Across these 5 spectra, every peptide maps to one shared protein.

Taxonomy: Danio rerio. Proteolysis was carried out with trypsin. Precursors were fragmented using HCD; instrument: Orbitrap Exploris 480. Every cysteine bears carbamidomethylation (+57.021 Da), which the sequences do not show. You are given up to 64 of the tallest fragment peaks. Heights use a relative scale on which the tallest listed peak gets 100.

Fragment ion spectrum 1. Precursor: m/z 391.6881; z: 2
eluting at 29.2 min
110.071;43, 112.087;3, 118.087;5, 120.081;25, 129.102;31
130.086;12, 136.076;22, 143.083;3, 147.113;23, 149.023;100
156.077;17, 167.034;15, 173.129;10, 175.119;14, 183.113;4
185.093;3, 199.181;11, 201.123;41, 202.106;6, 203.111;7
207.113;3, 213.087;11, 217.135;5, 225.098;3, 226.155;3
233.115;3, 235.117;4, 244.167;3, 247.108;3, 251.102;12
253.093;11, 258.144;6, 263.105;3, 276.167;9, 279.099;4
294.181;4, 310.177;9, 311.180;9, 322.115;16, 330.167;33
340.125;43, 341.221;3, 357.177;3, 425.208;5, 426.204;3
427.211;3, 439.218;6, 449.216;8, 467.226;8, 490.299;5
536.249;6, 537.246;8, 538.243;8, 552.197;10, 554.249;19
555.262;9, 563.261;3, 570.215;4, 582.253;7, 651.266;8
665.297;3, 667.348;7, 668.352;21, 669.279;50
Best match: LSDHPDV
Confidence: 0.99
Lower-ranked matches: none
Assigned peaks: {"110.07": "imm H", "118.09": "y1", "173.13": "a2", "183.11": "b2-H2O", "201.12": "b2", "233.12": "y2", "322.12": "int SDH-H2O", "330.17": "y3", "340.13": "int SDH", "449.22": "y4-H2O", "467.23": "y4", "582.25": "y5", "665.30": "b6", "669.28": "y6"}

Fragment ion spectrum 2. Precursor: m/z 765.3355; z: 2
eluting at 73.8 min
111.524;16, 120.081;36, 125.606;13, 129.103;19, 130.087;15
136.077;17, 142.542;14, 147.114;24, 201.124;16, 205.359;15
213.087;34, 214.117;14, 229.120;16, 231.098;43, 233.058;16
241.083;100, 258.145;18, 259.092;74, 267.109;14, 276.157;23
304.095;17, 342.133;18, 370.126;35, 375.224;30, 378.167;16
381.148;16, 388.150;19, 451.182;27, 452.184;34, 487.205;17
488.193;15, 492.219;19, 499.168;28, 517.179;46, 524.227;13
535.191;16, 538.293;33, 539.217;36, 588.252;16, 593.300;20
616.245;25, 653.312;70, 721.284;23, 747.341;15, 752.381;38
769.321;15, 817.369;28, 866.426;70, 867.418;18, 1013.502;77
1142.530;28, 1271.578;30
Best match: EEEEFNVDYVEK
Confidence: 0.99
Lower-ranked matches: none
Assigned peaks: {"120.08": "imm F", "129.10": "y1-H2O", "130.09": "y1-NH3", "136.08": "imm Y", "147.11": "y1", "201.12": "int VE-CO", "214.12": "int NV", "229.12": "int VE", "231.10": "a2", "241.08": "b2-H2O", "258.15": "y2-H2O", "259.09": "b2", "276.16": "y2", "370.13": "b3-H2O", "375.22": "y3", "378.17": "int VDY", "499.17": "b4-H2O", "517.18": "b4", "538.29": "y4", "653.31": "y5", "752.38": "y6", "866.43": "y7", "1013.50": "y8", "1142.53": "y9", "1271.58": "y10"}

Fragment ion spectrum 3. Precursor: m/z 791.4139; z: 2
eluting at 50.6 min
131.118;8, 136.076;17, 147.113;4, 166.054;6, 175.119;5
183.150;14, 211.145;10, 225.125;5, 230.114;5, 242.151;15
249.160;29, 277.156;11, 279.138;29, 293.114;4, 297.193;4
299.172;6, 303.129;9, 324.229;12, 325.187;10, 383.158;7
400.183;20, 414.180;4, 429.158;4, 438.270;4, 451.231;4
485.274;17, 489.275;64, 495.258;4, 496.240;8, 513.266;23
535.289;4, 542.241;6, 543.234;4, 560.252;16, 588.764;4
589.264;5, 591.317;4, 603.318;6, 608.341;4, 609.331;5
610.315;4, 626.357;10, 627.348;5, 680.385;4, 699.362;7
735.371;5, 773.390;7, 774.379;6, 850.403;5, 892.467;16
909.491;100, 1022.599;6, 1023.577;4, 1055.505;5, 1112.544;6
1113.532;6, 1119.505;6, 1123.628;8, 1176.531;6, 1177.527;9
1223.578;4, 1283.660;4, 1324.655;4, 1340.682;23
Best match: IQGCTIPINQARPN
Confidence: 0.99
Lower-ranked matches: none
Assigned peaks: {"225.13": "b2-NH3", "230.11": "y2", "242.15": "b2", "299.17": "b3", "324.23": "int IPI", "325.19": "int PIN", "438.27": "int IPIN", "542.24": "b5-H2O", "560.25": "b5", "680.39": "int PINQAR", "699.36": "y6", "892.47": "y8-NH3", "909.49": "y8", "1123.63": "y10", "1283.66": "y11", "1340.68": "y12"}

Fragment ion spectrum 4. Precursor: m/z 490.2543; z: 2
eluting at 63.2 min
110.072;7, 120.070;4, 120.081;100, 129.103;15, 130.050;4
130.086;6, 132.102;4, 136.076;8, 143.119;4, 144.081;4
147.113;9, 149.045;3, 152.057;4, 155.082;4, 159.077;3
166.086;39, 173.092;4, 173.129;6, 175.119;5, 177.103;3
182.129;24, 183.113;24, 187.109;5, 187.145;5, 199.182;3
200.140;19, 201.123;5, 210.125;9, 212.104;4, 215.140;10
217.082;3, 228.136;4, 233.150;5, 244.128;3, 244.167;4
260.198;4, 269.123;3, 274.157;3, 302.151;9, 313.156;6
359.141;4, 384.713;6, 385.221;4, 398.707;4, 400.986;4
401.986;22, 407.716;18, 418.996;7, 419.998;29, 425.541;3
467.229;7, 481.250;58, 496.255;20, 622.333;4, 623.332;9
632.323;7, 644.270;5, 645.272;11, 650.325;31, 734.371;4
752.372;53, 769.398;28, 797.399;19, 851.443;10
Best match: QVERPGFF
Confidence: 0.99
Lower-ranked matches: none
Assigned peaks: {"120.08": "imm F", "155.08": "int PG", "166.09": "y1", "200.14": "a2", "210.13": "b2-H2O", "228.14": "b2", "302.15": "int PGF", "313.16": "y2", "385.22": "int VER", "398.71": "b7-H2O++", "407.72": "b7++", "467.23": "y4", "481.25": "prec-H2O++", "496.26": "b4-NH3", "623.33": "y5", "650.33": "b6-NH3", "734.37": "y6-H2O", "752.37": "y6", "797.40": "b7-NH3", "851.44": "y7"}

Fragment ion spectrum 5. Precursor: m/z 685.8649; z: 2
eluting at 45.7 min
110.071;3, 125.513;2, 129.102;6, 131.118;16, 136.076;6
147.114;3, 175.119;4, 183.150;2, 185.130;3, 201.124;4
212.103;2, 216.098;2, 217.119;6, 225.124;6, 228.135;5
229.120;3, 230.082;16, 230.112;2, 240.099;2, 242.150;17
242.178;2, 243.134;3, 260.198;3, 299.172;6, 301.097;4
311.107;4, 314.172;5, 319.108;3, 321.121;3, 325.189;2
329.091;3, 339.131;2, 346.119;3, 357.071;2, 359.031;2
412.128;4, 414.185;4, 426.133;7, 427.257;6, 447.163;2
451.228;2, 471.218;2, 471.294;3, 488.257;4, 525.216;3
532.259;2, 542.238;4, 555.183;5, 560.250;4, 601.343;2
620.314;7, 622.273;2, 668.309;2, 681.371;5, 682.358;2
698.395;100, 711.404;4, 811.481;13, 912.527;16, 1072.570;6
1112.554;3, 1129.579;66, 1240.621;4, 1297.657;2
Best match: IQGCTIPINQAR
Confidence: 0.99
Lower-ranked matches: none
Assigned peaks: {"175.12": "y1", "225.12": "b2-NH3", "228.14": "int IN", "242.15": "b2", "299.17": "b3", "301.10": "int GCT-H2O", "319.11": "int GCT", "325.19": "int PIN", "346.12": "int QGC", "447.16": "int QGCT", "488.26": "y4", "532.26": "a5", "542.24": "b5-H2O", "560.25": "b5", "601.34": "y5", "620.31": "y11-H2O++", "681.37": "y6-NH3", "698.40": "y6", "811.48": "y7", "912.53": "y8", "1112.55": "y10-NH3", "1129.58": "y10", "1240.62": "y11-NH3"}

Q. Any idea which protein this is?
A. 10-formyltetrahydrofolate dehydrogenase (aldh1l1, E3NZ06).

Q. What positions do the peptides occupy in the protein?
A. EEEEFNVDYVEK (401-412), IQGCTIPINQAR (541-552), IQGCTIPINQARPN (541-554), LSDHPDV (638-644), QVERPGFF (779-786).

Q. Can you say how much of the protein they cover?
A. Together they cover 41 out of 903 residues (5%).